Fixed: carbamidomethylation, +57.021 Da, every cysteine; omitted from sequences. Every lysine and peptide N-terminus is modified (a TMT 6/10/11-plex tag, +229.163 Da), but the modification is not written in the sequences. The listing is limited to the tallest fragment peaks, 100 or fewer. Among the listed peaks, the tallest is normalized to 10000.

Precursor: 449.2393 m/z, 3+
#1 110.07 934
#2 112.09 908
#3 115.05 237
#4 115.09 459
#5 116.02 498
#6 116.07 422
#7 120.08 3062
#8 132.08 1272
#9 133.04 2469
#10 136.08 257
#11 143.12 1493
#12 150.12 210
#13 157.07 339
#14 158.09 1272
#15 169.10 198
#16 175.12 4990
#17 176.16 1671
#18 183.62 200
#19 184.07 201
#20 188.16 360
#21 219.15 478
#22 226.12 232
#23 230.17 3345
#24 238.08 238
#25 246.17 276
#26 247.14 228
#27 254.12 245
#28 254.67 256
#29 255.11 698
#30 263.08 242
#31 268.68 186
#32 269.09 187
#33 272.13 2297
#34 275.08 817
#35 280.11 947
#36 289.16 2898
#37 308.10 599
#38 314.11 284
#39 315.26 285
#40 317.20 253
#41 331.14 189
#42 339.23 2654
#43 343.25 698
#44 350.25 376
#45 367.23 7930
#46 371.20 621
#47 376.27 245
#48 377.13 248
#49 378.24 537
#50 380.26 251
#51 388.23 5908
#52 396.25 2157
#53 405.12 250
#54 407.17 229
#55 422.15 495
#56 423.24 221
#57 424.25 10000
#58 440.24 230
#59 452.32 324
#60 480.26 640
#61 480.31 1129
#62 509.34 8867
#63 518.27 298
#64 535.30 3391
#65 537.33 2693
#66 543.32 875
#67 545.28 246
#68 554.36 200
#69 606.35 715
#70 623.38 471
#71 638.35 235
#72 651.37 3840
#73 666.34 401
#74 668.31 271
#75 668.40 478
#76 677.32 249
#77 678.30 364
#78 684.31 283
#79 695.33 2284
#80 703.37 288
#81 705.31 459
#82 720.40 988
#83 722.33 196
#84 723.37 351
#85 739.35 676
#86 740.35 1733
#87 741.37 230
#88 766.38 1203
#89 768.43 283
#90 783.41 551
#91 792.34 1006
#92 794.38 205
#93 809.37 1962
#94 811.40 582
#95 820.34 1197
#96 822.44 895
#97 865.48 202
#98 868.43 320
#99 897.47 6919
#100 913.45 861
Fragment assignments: 110.07: H immonium; 112.09: R-NH3 immonium; 120.08: F immonium; 133.04: C(cam) immonium; 158.09: y1-NH3; 175.12: y1; 219.15: internal-FV-CO; 230.17: intact tag; 247.14: internal-FV; 272.13: y2-NH3; 275.08: internal-NC; 280.11: internal-CF-CO; 289.16: y2; 308.10: internal-CF; 339.23: a1; 367.23: b1; 371.20: y3-NH3; 388.23: y3; 396.25: a2; 407.17: internal-CFV; 422.15: internal-NCF; 424.25: b2; 509.34: a3; 518.27: y4-NH3; 535.30: y4; 537.33: b3; 623.38: a4; 651.37: b4; 678.30: y5-NH3; 695.33: y5; 783.41: a5; 792.34: y6-NH3; 794.38: b5-NH3; 809.37: y6; 811.40: b5
What it could be:
1) HGINCFVNR 99%
Molecular formula: C55[13C]4H93N18[15N]O15S | Calculated monoisotopic mass: 1344.6924 Da | Intensity explained: 69% | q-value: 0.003 | Source protein: T-complex protein 1 subunit beta (NEMVEDRAFT_v1g124119, A7SMT4) | Organism: Nematostella vectensis

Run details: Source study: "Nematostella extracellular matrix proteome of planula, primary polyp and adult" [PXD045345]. Species sampled: Nematostella vectensis. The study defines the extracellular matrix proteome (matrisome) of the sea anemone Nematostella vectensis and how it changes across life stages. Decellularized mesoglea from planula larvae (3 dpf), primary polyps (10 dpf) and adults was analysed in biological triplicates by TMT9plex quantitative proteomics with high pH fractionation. Sample conditions: material: decellularized mesoglea (extracellular matrix). Protease for the digest: trypsin. These spectra were measured on Q Exactive.